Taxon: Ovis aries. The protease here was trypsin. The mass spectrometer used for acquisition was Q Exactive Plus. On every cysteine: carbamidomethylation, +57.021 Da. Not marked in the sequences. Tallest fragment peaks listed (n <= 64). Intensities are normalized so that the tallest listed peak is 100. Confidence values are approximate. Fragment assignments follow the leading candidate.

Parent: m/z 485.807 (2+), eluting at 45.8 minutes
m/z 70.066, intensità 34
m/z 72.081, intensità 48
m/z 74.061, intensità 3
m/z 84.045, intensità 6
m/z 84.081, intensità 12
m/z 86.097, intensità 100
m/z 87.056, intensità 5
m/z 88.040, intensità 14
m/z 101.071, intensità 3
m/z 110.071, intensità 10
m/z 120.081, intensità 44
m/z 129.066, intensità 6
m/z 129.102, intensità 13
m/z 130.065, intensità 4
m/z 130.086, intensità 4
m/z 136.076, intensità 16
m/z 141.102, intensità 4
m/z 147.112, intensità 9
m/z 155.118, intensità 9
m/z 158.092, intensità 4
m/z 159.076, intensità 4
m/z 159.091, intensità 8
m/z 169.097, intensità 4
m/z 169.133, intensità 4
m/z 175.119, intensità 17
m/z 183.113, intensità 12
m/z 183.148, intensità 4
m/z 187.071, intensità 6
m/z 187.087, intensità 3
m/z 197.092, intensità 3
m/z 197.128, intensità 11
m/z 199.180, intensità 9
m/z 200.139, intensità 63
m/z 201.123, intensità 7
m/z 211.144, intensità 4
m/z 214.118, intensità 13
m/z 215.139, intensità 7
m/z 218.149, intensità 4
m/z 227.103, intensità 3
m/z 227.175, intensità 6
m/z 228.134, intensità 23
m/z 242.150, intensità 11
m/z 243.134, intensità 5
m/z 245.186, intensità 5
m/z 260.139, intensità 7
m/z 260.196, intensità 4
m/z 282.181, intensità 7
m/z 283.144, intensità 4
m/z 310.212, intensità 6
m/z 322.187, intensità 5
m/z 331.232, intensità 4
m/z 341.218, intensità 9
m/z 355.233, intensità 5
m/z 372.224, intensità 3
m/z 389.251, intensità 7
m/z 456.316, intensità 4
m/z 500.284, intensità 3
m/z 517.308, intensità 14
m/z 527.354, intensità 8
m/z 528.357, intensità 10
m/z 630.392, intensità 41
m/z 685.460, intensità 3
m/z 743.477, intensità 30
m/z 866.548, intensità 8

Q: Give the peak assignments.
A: 175.119 (y_1+ +R); 389.251 (y_3+ +TL); 517.308 (y_4+ +Q); 630.392 (y_5+ +L); 743.477 (y_6+ +I); 228.134 (b_2+ +NL); 341.218 (b_3+ +I); 158.092 (y_1-NH3+); 372.224 (y_3-NH3+); 500.284 (y_4-NH3+); 87.056 (a_1+); 200.139 (a_2+); 197.128 (internal TL-H2O); 199.180 (internal LI-CO); 215.139 (internal TL); 227.175 (internal LI); 242.150 (internal LQ); 355.233 (internal ILQ); 74.061 (immonium T); 84.045 (immonium Q-NH3); 86.097 (immonium L/I); 101.071 (immonium Q)

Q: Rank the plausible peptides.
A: {"NLILQTLR": "near certain"}

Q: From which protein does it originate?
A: Testis specific serine kinase 4 (TSSK4, A0AC11BAS1), residues 273 to 280.